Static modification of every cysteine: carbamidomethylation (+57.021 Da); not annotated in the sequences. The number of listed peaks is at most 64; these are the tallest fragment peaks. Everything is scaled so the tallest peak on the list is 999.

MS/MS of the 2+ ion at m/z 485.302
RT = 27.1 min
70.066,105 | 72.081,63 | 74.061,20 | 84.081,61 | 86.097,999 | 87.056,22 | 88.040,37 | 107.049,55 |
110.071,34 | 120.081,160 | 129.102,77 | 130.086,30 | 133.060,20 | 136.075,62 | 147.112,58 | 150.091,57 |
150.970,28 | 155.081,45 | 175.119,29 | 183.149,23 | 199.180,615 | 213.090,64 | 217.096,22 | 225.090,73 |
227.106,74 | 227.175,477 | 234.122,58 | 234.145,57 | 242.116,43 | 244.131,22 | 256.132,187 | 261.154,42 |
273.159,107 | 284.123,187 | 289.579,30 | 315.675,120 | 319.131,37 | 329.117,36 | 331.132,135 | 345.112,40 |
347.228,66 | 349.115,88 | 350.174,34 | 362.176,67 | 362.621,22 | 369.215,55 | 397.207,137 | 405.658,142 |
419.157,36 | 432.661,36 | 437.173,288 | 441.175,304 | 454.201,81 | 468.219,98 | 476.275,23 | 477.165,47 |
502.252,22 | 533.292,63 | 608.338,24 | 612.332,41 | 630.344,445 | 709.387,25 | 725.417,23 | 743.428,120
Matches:
#1 LLLPGELSK | 99%
Elemental formula: C45H80N10O13; Monoisotopic mass: 968.5906 Da; Bonds covered: 7 of 8; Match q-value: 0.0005; Source protein: Histone H2B (PF3D7_0714000, Q8IBV7); Protein positions: 97-105; Organism: Plasmodium falciparum; Observed mass: 968.589 Da; Residues the ladder does not order: none
Annotated peaks: 70.066: immonium P, 84.081: immonium K-NH3, 86.097: immonium L/I, 129.102: y1-H2O, 130.086: y1-NH3, 147.112: y1, 155.081: int(PG), 199.180: a2, 227.175: b2, 234.145: y2, 284.123: int(PGE), 315.675: y6(2+), 347.228: y3, 397.207: int(LPGE), 476.275: y4, 533.292: y5, 612.332: y6-H2O, 630.344: y6, 725.417: y7-H2O, 743.428: y7

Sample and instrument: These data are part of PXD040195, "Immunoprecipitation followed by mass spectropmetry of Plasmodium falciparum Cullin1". The sample was taken from Plasmodium falciparum 3D7. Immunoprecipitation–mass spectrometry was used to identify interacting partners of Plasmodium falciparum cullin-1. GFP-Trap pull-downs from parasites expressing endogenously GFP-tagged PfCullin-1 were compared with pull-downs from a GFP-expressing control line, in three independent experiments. The protein sample was treated with trypsin for digestion. These are HCD spectra acquired on Q Exactive HF.